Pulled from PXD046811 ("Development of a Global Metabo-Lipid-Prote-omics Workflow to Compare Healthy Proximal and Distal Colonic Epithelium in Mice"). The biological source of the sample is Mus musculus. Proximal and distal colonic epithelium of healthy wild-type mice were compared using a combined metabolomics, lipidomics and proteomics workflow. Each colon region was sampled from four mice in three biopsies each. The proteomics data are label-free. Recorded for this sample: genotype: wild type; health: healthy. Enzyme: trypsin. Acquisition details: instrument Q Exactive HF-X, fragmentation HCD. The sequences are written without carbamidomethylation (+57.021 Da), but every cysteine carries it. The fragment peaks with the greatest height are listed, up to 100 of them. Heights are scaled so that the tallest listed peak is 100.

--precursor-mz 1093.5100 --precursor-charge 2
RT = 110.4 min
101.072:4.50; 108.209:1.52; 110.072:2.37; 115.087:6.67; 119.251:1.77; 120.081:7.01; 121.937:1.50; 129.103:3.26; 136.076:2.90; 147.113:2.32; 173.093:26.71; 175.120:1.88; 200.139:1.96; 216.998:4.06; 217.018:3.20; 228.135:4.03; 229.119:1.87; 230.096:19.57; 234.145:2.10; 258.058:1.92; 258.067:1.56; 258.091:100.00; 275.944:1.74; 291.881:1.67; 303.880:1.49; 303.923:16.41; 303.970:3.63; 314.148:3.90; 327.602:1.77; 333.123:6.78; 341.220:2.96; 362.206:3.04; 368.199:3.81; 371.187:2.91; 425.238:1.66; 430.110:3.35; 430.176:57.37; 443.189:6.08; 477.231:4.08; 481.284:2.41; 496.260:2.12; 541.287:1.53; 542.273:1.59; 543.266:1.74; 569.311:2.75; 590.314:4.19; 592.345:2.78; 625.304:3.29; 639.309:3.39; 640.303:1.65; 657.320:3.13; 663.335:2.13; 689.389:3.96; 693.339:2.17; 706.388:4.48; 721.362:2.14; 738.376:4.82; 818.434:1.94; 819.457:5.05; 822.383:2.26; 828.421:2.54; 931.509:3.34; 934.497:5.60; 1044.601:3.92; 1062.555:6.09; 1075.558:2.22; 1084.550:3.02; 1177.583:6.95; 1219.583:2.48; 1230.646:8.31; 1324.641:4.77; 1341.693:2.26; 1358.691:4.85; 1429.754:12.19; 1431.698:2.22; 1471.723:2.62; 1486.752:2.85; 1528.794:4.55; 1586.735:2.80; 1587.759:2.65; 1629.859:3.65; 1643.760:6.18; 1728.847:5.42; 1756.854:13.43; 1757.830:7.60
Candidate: VELLHNIDQDFFDGLPCPG 99%
Mods: only the fixed ones | Matched intensity: 34% | Bonds covered: 13 of 18 | Source protein: Arylsulfatase B (Arsb, P50429) | Residues: 390-408 | Protein's organism: Mus musculus | Observed mass: 2185.005 Da | Cleavage: one end was not made by the enzyme | Residues whose order the peaks leave open: V1-E2, L3-H5, I7-D8, P18-G19
Assignments: Q immonium (101.072), H immonium (110.072), F immonium (120.081), y2 (173.093), b2 (229.119), y3 (333.123), y4 (430.176), y5 (543.266), b5 (592.345), b6 (706.388), b14++ (822.383), b8 (934.497), b9 (1062.555), b10 (1177.583), b11 (1324.641), b12 (1471.723), b13 (1586.735), b14 (1643.760), a15 (1728.847), b15 (1756.854)